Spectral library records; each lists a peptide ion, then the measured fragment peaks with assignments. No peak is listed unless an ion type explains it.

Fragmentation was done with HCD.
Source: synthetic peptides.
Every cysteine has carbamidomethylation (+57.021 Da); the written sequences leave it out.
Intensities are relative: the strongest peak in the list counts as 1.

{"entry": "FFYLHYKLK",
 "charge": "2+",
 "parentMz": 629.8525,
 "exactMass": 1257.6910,
 "m_z": [110.072,120.081,129.102,130.086,136.076,147.113,242.187,251.150,260.197,267.149,283.144,292.165,295.144,301.129,311.139,344.712,370.278,388.292,401.256,405.249,414.215,424.224,429.225,458.207,482.785,533.344,542.310,551.355,556.319,571.290,577.278,620.849,680.357,688.414,708.351,801.499,871.412,964.562,999.508,1094.582,1111.636,1112.601],
 "y": [0.03,0.47,0.23,0.10,0.11,0.26,0.04,0.02,0.22,1.00,0.02,0.03,0.72,0.04,0.03,0.07,0.03,0.13,0.04,0.02,0.08,0.02,0.07,0.41,0.63,0.02,0.07,0.35,0.44,0.05,0.05,0.39,0.11,0.63,0.15,0.47,0.14,0.92,0.15,0.09,0.11,0.26],
 "label": ["imm(H)","imm(F)","y1-H2O","y1-NH3","imm(Y)","y1","y2-H2O","internal LH","y2","a2","internal FY-CO","internal YK","b2","internal HY","internal FY","y5(2+)","y3-H2O","y3","y6(2+)","internal YKL","internal YLH","internal FYL","internal HYK","b3","y7(2+)","y4-H2O","internal LHYK","y4","y8(2+)","b4","internal YLHY","prec-H2O(2+)","a5","y5","b5","y6","b6","y7","b7","b8-H2O","y8","b8"]}
ID confidence: almost certain, 99%

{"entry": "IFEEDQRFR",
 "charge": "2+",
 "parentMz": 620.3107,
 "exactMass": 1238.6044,
 "m_z": [112.087,120.081,175.119,233.165,249.124,261.160,277.118,295.165,303.677,322.188,361.190,390.203,425.712,461.263,490.236,554.756,555.257,563.764,589.323,606.346,611.304,611.799,634.269,704.344,721.376,833.389,850.417,918.436,961.451,962.434,979.468,1037.510,1065.504,1066.501,1109.502,1126.522],
 "y": [0.05,0.19,0.26,0.46,0.06,0.25,0.08,0.05,1.00,0.10,0.20,0.07,0.26,0.04,0.19,0.04,0.06,0.69,0.11,0.21,0.17,0.22,0.05,0.13,0.04,0.21,0.06,0.11,0.07,0.36,0.39,0.08,0.08,0.10,0.23,0.08],
 "label": ["imm(R-NH3)","imm(F)","y1","a2","internal FE-CO","b2","internal FE","y4-NH3(2+)","y4(2+)","y2","y5(2+)","b3","y6(2+)","y3-NH3","y7(2+)","y8-H2O(2+)","y8-NH3(2+)","y8(2+)","y4-NH3","y4","prec-H2O(2+)","prec-NH3(2+)","b5","y5-NH3","y5","y6-NH3","y6","b7","y7-H2O","y7-NH3","y7","a8","b8","b8 iso1","y8-NH3","y8"]}
ID confidence: almost certain, 99%

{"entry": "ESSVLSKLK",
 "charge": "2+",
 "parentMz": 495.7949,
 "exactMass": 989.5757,
 "m_z": [129.102,130.086,147.113,159.113,187.107,189.087,199.071,216.134,217.082,260.196,286.103,304.113,329.217,344.241,375.187,378.753,385.172,387.758,403.181,431.273,442.300,457.317,475.324,486.790,498.256,570.400,588.407,687.476,774.508,826.467,844.479,861.541],
 "y": [0.02,0.02,0.05,0.02,0.01,0.04,0.04,0.01,0.05,0.03,0.05,0.02,0.01,0.02,0.01,0.03,0.11,0.05,0.02,0.07,0.01,0.01,0.19,1.00,0.03,0.02,0.29,0.06,0.15,0.03,0.02,0.03],
 "label": ["y1-H2O","y1-NH3","y1","internal SV-CO","internal SV","a2","b2-H2O","internal SK","b2","y2","b3-H2O","b3","internal LSK","y6(2+)","a4","y7-H2O(2+)","b4-H2O","y7(2+)","b4","y8(2+)","internal LSKL","y4-H2O","y4","prec-H2O(2+)","b5-H2O","y5-H2O","y5","y6","y7","b8-H2O","b8","y8"]}
ID confidence: almost certain, 99%

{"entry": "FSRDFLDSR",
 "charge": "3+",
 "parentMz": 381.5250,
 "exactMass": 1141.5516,
 "m_z": [120.081,158.092,175.119,207.113,235.107,244.140,245.124,253.622,262.151,327.155,359.167,360.150,377.178,454.734,478.240,489.246,490.263,498.249,506.236,619.318,625.308,637.334,653.304,734.348,752.359],
 "y": [0.92,0.03,0.10,0.05,0.05,0.02,0.03,0.09,1.00,0.04,0.09,0.03,0.71,0.05,0.04,0.04,0.14,0.80,0.25,0.04,0.13,0.04,0.30,0.27,0.02],
 "label": ["imm(F)","y1-NH3","y1","a2","b2","y2-H2O","y2-NH3","b4(2+)","y2","b5(2+)","y3-H2O","y3-NH3","y3","y7(2+)","a4","y8-H2O(2+)","y4","y8(2+)","b4","y5-H2O","a5","y5","b5","y6-H2O","y6"]}
ID confidence: almost certain, 99%